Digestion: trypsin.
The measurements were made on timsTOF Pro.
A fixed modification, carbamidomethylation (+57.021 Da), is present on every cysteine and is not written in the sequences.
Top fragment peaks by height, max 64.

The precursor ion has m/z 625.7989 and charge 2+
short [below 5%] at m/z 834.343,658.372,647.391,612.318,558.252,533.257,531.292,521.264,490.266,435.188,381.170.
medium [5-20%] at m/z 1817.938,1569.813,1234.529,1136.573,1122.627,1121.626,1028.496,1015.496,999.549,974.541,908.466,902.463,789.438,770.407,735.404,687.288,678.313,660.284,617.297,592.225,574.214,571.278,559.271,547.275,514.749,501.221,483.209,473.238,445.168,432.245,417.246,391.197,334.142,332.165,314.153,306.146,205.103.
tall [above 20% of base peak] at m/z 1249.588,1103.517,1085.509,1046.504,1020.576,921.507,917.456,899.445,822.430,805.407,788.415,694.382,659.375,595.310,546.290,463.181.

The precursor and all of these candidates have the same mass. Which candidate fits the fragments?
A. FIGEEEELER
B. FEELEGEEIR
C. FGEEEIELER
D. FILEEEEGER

C, FGEEEIELER. Matched b and y ions stand at 4 for A, 4 for B, 11 for C and 1 for D.

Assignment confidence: near certain, 99%
Marked peaks: 306.146 -> a3 | 334.142 -> b3 | 417.246 -> y3 | 435.188 -> a4 | 445.168 -> b4-H2O | 463.181 -> b4 | 501.221 -> int(EEEI) | 514.749 -> y8-H2O 2+ | 546.290 -> y4 | 574.214 -> b5-H2O | 592.225 -> b5 | 617.297 -> prec-NH3 2+ | 659.375 -> y5 | 687.288 -> b6-H2O | 770.407 -> y6-H2O | 788.415 -> y6 | 834.343 -> b7 | 899.445 -> y7-H2O | 917.456 -> y7 | 1028.496 -> y8-H2O | 1046.504 -> y8 | 1085.509 -> y9-H2O | 1103.517 -> y9